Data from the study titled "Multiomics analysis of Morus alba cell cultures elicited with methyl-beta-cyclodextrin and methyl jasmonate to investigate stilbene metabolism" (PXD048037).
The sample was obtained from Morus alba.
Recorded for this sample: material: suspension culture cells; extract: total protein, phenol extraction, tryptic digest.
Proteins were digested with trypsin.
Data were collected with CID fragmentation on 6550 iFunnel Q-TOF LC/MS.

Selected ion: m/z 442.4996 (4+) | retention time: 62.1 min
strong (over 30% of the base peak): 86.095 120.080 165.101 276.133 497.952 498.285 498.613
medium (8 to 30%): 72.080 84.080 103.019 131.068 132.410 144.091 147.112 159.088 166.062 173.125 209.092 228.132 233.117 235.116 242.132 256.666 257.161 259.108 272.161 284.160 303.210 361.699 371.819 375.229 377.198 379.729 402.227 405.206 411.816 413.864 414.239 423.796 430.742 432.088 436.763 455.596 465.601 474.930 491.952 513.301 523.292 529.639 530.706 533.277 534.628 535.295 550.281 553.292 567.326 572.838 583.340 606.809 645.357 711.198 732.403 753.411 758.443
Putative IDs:
1. FQPHIVWTLDQVRK - 0.99
PTMs: none
Molecular formula: C83H127N23O20
Error: +3.7 ppm
Share of listed intensity explained: 41%
Precursor neutral mass: 1765.969 Da
Stretches of unproven order: F1-Q2, H4-I5, W7-T8, D10-V12
Labelled peaks:
immonium V	72.080
immonium K-NH3	84.080
immonium L/I	86.095
immonium F	120.080
y1	147.112
immonium W	159.088
y4-NH3^2	257.161
b2-NH3	259.108
b2	276.133
y2	303.210
b6^2	361.699
y6^2	379.729
y11^3	465.601
y12^3	497.952
y8^2	523.292
b9-NH3^2	553.292
y9^2	572.838
y5	645.357
y6	758.443